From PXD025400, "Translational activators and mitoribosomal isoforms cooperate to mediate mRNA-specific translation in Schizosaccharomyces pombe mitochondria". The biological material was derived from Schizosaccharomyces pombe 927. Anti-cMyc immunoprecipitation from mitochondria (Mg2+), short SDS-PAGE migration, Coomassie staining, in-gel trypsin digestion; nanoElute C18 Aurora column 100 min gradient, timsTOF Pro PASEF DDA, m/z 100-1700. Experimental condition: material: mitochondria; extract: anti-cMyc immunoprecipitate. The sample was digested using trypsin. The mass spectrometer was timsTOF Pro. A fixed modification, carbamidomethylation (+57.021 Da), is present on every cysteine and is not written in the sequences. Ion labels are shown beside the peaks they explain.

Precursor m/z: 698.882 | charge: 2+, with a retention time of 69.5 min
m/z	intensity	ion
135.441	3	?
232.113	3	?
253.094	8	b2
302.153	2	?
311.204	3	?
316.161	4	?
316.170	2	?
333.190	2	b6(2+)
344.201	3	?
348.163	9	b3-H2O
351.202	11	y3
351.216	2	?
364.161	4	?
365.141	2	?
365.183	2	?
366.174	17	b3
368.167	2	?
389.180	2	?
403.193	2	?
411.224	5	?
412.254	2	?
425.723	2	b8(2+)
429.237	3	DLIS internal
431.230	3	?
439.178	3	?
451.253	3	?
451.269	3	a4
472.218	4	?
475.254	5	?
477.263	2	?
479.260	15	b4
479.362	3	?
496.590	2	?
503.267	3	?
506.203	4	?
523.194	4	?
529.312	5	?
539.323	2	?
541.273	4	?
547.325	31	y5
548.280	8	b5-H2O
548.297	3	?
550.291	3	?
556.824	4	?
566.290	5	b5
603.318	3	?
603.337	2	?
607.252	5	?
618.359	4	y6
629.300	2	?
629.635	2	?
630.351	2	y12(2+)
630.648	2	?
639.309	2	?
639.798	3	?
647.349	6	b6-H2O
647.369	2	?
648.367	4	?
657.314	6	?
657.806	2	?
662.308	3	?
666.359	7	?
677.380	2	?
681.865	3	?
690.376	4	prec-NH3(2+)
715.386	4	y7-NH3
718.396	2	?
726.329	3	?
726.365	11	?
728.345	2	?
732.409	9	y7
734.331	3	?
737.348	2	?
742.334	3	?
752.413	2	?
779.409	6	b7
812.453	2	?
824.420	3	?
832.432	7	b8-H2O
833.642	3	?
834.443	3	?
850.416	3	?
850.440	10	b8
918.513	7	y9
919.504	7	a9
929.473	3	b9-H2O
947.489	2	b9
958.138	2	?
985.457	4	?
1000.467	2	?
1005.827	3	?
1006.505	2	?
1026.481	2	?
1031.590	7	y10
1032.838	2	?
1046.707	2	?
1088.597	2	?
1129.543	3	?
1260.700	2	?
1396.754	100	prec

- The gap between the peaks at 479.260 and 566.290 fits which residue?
  The observed gap, 87.030, agrees with the residue mass of serine (S), 87.032.

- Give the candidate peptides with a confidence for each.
  1) HDLISVNAPVFGK: secure

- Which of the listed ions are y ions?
  y3, y5, y6, y7, y9, y10 and y12.